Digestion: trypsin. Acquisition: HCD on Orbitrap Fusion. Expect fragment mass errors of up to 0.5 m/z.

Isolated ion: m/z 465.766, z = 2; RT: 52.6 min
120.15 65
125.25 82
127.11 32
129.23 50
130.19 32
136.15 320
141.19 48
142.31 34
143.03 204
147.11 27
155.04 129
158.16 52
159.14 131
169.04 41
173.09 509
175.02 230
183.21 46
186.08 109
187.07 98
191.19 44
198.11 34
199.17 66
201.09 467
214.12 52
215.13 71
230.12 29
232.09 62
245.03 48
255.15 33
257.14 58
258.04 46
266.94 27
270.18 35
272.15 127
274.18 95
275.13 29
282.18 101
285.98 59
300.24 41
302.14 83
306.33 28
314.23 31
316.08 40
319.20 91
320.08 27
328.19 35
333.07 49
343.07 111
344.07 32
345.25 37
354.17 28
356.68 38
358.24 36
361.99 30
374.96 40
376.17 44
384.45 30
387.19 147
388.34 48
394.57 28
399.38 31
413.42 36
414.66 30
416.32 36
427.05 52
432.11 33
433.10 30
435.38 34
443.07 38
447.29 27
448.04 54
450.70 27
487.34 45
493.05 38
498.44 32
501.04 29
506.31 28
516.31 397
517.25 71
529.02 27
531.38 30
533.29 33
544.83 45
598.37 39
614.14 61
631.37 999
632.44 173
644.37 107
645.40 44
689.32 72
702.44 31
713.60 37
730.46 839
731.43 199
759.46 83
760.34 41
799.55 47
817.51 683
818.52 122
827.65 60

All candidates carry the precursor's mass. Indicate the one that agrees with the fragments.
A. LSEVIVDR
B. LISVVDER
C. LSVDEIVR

LSVDEIVR, labeled C. Matched ions (b and y): 4 for A, 4 for B and 10 for C.

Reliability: 99%
Matched peaks:
* 173.09 = a2
* 175.02 = y1
* 201.09 = b2
* 257.14 = y2-NH3
* 272.15 = a3
* 274.18 = y2
* 282.18 = b3-H2O
* 300.24 = b3
* 387.19 = y3
* 388.34 = y3+i
* 516.31 = y4
* 517.25 = y4+i
* 631.37 = y5
* 632.44 = y5+i
* 730.46 = y6
* 731.43 = y6+i
* 817.51 = y7
* 818.52 = y7+i